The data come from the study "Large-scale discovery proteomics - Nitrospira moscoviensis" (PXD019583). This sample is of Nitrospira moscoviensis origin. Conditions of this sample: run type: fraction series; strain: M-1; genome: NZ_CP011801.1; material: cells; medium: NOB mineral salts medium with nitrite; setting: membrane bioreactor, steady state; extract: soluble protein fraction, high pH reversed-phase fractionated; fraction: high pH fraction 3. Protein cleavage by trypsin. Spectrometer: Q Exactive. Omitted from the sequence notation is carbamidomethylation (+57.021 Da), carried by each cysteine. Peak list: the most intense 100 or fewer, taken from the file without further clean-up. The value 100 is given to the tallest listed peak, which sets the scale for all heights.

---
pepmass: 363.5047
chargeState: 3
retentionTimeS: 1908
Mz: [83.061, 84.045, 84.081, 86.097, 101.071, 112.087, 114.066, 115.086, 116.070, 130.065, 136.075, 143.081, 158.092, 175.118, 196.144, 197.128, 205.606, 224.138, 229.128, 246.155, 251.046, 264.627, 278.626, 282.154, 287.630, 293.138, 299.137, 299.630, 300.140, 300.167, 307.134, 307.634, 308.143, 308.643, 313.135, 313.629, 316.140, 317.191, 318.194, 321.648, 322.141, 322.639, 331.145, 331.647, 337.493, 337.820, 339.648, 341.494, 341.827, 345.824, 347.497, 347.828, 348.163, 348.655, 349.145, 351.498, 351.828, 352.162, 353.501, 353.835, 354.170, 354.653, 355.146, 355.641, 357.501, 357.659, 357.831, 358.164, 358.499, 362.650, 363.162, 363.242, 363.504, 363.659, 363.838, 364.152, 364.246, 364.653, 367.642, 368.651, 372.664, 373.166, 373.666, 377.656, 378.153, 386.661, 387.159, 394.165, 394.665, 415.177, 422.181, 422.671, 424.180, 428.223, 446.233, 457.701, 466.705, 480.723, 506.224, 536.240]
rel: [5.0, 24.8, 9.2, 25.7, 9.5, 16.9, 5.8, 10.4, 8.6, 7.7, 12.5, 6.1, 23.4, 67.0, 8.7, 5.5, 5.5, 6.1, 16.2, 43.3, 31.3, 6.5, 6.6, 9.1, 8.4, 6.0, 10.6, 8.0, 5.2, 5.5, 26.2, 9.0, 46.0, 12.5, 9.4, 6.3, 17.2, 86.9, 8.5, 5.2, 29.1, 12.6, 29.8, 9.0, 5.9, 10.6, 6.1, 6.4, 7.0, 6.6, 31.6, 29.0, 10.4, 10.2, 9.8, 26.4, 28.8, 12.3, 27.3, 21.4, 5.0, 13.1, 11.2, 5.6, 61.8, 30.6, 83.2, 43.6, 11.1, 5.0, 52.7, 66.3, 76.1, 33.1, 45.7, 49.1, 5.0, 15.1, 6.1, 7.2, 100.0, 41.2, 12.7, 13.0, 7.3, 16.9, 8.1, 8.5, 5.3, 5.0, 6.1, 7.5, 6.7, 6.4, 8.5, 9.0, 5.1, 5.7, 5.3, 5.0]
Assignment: QLLYSEAAR with a calcium ion in place of two protons (+37.947 Da); the site is not settled
Assignment confidence: good, 90%
Also possible: -
Organism: Nitrospira moscoviensis | Neutral mass: 1087.492 Da
Marked peaks: 84.045 (immonium Q-NH3), 86.097 (immonium L/I), 101.071 (a1), 112.087 (immonium R-NH3), 136.075 (immonium Y), 158.092 (y1-NH3), 175.118 (y1), 224.138 (b2-H2O), 229.128 (y2-NH3), 246.155 (y2), 300.167 (y3-NH3), 317.191 (y3), 318.194 (y3 M+1), 357.501 (p-H2O(3+)), 357.831 (p-NH3(3+)), 358.164 (p-NH3(3+) M+1), 358.499 (p-NH3(3+) M+2), 363.504 (p(3+)), 363.838 (p(3+) M+1), 367.642 (y6(2+)), 415.177 (y7-H2O(2+)), 424.180 (y7(2+)), 480.723 (y8(2+))